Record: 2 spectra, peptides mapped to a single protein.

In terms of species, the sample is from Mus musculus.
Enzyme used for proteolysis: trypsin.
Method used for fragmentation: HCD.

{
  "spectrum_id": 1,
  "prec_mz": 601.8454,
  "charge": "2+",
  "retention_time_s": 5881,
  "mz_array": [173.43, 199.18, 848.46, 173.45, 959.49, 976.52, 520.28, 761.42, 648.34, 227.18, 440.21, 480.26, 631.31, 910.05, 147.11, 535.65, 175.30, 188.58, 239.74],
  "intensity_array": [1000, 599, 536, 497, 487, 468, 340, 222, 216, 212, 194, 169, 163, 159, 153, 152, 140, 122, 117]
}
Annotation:
  147.11 y1
  199.18 a2
  227.18 b2
  520.28 y4
  631.31 y5-NH3
  648.34 y5
  761.42 y6
  848.46 y7
  959.49 y8-NH3
  976.52 y8
Proposed peptides:
1. LLQSLQMELK (0.99)

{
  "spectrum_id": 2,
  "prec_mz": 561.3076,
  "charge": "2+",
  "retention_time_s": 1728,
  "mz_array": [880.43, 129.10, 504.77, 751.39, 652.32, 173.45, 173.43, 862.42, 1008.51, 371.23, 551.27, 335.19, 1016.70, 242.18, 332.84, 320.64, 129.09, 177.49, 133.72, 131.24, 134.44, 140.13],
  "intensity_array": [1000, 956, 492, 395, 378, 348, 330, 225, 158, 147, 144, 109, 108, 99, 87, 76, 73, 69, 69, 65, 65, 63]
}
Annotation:
  129.10 y1-H2O
  242.18 b2
  335.19 y3
  371.23 b3
  504.77 y9 2+
  551.27 y5
  652.32 y6
  751.39 y7
  862.42 y8-H2O
  880.43 y8
Proposed peptides:
1. IKEVTTDSTK (0.99)

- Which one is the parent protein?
  CDK5 regulatory subunit-associated protein 2 (Cdk5rap2, Q8K389).